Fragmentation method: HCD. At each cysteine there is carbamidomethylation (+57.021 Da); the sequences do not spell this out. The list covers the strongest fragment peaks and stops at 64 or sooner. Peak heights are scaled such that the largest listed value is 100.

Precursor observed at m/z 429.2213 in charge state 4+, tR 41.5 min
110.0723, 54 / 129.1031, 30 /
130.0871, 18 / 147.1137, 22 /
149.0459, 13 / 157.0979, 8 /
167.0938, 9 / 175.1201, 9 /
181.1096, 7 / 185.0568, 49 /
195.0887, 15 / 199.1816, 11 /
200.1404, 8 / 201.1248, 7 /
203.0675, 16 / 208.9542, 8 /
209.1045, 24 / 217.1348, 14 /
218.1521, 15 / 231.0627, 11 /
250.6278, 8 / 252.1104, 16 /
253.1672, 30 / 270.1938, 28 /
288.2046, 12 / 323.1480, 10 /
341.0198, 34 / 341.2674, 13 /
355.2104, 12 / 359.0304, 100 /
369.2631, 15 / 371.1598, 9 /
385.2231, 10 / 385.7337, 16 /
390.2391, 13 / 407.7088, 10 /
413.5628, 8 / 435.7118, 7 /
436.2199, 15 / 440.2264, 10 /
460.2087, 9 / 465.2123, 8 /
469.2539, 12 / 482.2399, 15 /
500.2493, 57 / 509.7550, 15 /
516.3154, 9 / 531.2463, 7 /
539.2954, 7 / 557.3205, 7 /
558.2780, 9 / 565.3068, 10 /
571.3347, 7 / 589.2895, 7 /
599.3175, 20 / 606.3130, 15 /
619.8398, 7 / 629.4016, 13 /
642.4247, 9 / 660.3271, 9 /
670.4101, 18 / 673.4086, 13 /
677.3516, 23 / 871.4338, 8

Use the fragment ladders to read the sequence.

The precursor at m/z 429.2213 with charge 4+ has a neutral mass of 1712.856 Da.

y ladder (C-terminus first), start = water + proton (19.018):
y1 147.1137: +128.0959 = K
y2 218.1521: +71.0384 = A
y3 355.2104: +137.0583 = H
y4 469.2539: +114.0435 = N
y5 606.3130: +137.0591 = H
y6 677.3516: +71.0386 = A
y8 871.4338: +194.0822 = a gap (could be G + H, in either order)
End of the y ladder to MH+: 842.43 = unidentified residues

Starting from a proton (1.007), the b series reads from the N-terminus:
b2 231.0627: +230.0554 = tentatively D + D
b4 500.2493: +269.1866 = a gap (could be L/I + R, in either order)
b5 599.3175: +99.0682 = V

The complement of y 871.4338 lies 244.12 from b 599.3175: a gap (could be F + P, or L/I + M, in either order)

Partial sequence: <gap 230.0554><gap 269.1866>V<gap 244.12><gap 194.0822>AHNHAK.

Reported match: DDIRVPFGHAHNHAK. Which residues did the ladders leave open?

DD accounts for the 230.0554 gap (calc. 230.054).
IR accounts for the 269.1866 gap (calc. 269.185).
PF accounts for the 244.12 gap (calc. 244.121).
GH accounts for the 194.0822 gap (calc. 194.080).
Calculated mass 1712.850 Da; observed 1712.856 Da.

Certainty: 99%
Peak identities: 500.2493 = b4, 110.0723 = imm(H), 129.1031 = y1-18, 677.3516 = y6, 147.1137 = y1, 599.3175 = b5, 130.0871 = y1-17, 203.0675 = a2, 218.1521 = y2, 436.2199 = y8^2, 606.3130 = y5, 369.2631 = internal IRV, 509.7550 = y9^2, 482.2399 = b4-18, 355.2104 = y3, 469.2539 = y4, 231.0627 = b2, 407.7088 = y7^2, 385.2231 = internal DIR, 323.1480 = internal AHN, 558.2780 = y10^2, 660.3271 = y6-17, 460.2087 = internal HAHN, 250.6278 = b4^2, 200.1404 = y2-18, 871.4338 = y8, 589.2895 = y5-17, 201.1248 = y2-17